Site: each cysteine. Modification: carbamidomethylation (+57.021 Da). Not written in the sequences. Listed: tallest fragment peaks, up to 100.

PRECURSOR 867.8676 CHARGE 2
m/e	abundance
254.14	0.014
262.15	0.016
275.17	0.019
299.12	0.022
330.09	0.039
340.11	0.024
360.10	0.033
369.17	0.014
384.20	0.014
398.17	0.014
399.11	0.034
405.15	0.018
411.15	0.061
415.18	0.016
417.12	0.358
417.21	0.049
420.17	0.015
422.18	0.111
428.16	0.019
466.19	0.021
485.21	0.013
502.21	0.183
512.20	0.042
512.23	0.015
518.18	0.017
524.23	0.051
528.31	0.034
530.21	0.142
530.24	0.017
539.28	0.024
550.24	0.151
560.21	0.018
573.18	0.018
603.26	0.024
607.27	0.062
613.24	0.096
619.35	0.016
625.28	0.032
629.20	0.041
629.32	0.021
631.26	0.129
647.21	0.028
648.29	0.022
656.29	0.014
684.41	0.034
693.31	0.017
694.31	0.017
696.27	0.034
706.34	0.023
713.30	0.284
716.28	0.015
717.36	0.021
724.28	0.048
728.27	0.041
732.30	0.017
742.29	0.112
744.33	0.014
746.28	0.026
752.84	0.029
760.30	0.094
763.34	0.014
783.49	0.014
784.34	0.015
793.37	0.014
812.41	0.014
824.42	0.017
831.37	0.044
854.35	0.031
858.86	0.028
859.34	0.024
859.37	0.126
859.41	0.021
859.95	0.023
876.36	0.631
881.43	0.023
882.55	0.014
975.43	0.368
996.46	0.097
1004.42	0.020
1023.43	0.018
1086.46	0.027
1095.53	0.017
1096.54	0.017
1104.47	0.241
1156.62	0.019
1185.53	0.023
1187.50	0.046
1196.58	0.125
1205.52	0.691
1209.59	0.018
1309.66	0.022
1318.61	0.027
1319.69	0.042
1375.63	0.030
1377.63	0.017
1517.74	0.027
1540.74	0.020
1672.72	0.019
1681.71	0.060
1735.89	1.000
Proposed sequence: DDEGITEVYYQCSR (prob. 0.99)
Error: +0.2 ppm; Cleavages seen: 11 of 13; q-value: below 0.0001; Protein match: Complement factor H like 1 (LOC115158772, A0A674A4Z6); Residues: 713-726; Observed mass: 1733.721 Da; Stretches of unproven order: S13-R14
Annotation: 1205.52 -> y9; 876.36 -> y6; 975.43 -> y7; 417.12 -> b4; 713.30 -> y5; 1104.47 -> y8; 502.21 -> a5; 550.24 -> y4; 530.21 -> b5; 631.26 -> b6; 859.37 -> b8; 742.29 -> b7-18; 422.18 -> y3; 613.24 -> b6-18; 760.30 -> b7; 831.37 -> a8; 512.20 -> b5-18; 399.11 -> b4-18; 360.10 -> b3; 1375.63 -> y11; 752.84 -> y12^2; 858.86 -> p-18^2; 1086.46 -> y8-18; 1318.61 -> y10; 859.34 -> y6-17; 603.26 -> a6; 1004.42 -> b9-18; 405.15 -> y3-17; 732.30 -> a7; 262.15 -> y2; 744.33 -> y12-17^2

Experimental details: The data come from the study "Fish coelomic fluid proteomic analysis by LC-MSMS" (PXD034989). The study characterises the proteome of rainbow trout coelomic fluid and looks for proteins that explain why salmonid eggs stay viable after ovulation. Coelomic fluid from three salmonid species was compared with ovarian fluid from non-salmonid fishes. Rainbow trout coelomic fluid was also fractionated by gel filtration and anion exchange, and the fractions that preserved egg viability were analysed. The protease used was trypsin. Mass spectrometer used: timsTOF Pro.